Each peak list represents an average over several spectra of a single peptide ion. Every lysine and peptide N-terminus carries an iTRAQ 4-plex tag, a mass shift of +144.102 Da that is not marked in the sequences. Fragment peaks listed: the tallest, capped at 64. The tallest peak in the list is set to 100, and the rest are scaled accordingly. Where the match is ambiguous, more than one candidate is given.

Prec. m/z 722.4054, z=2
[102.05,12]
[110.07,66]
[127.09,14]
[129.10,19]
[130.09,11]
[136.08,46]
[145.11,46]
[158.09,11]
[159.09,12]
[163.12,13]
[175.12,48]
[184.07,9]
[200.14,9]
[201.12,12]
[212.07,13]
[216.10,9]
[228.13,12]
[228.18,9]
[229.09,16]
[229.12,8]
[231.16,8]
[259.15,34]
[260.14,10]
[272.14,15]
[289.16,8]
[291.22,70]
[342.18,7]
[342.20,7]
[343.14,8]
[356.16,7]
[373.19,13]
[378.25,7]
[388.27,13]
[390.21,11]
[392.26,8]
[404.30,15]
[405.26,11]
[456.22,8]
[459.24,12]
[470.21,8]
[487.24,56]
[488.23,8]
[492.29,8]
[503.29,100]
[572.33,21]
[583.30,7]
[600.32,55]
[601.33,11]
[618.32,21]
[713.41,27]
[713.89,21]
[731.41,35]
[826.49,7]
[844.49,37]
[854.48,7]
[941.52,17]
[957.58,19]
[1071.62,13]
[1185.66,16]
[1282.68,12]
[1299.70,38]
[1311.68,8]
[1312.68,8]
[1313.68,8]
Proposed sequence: NNNLIIDITNR
Chance of being right: 99%
Order taken from the database: none
Marked peaks: y1 = 175.12 | y2 = 289.16 | y3 = 390.21 | y4 = 503.29 | y5 = 618.32 | y6 = 731.41 | y7 = 844.49 | y8 = 957.58 | y9 = 1071.62 | y10 = 1185.66 | b1 = 259.15 | b2 = 373.19 | b3 = 487.24 | b4 = 600.32 | b5 = 713.41 | b6 = 826.49 | b7 = 941.52 | y1-17 = 158.09 | y2-17 = 272.14 | b3-17 = 470.21 | b4-17 = 583.30 | a1 = 231.16 | a3 = 459.24 | a4 = 572.33 | precursor-17^2 = 713.89 | internal-NL-28 = 200.14 | internal-ID-28 = 201.12 | internal-TN = 216.10 | internal-NL = 228.13 | internal-NN = 229.09 | internal-ID = 229.12 | internal-NNL = 342.18 | internal-IID = 342.20 | cleaved tag = 145.11 | b4 13C = 601.33

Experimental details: Taxonomy: Plasmodium falciparum. The spectra were recorded with HCD fragmentation.